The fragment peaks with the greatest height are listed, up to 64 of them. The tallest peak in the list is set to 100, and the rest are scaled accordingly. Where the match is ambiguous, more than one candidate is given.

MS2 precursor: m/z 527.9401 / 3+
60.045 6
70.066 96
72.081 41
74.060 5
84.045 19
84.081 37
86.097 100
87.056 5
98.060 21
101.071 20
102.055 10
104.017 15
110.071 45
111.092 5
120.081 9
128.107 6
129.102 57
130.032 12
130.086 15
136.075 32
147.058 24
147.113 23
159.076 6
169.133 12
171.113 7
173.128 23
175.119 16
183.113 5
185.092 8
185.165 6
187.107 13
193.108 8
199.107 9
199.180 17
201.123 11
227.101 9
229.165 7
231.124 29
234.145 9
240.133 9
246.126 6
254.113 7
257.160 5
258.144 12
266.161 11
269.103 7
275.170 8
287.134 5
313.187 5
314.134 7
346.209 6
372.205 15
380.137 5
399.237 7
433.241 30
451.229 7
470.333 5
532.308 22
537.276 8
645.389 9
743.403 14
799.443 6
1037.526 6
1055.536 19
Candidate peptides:
1) KHPSSPEC[Propionamide]LVSAQK, near certain, 99%
Explained intensity: 62% | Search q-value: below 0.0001 | Observed mass: 1580.798 Da | Stretches of unproven order: K1-H2, P3-S5, P6-C8
Peak assignments: imm S (60.045), imm P (70.066), imm V (72.081), y1^2+ (74.060), imm E-H2O (84.045), imm K-NH3 (84.081), imm L/I (86.097), imm Q (101.071), imm E (102.055), imm H (110.071), y1-H2O (129.102), y1-NH3 (130.086), y1 (147.113), int SA (159.076), int PS (185.092), int VS (187.107), int PE-CO (199.107), int PE (227.101), y2-H2O (257.160), y2-NH3 (258.144), b2 (266.161), y2 (275.170), int SAQ (287.134), int SPE (314.134), y3 (346.209), y4 (433.241), y5 (532.308), b5 (537.276), y6 (645.389)

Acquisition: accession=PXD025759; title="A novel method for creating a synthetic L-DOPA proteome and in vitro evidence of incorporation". Species of origin: Homo sapiens. SH-SY5Y pellets lysed in urea/thiourea/C7BzO, reduced (TCEP), acrylamide-alkylated, trypsin digested, C18 cleaned; pooled digest reacted with tyrosinase (borate, ascorbate, hydroxylamine, 30 °C 4 h), 3 kDa filtered; nanoLC C18 140 min, Q Exactive Plus DDA top12. Conditions of this sample: strain: SH-SY5Y; material: cell lysate tryptic digest (pooled, untreated cells); treatment: none (unconverted control digest); dose: none. Proteins were cut into peptides with trypsin.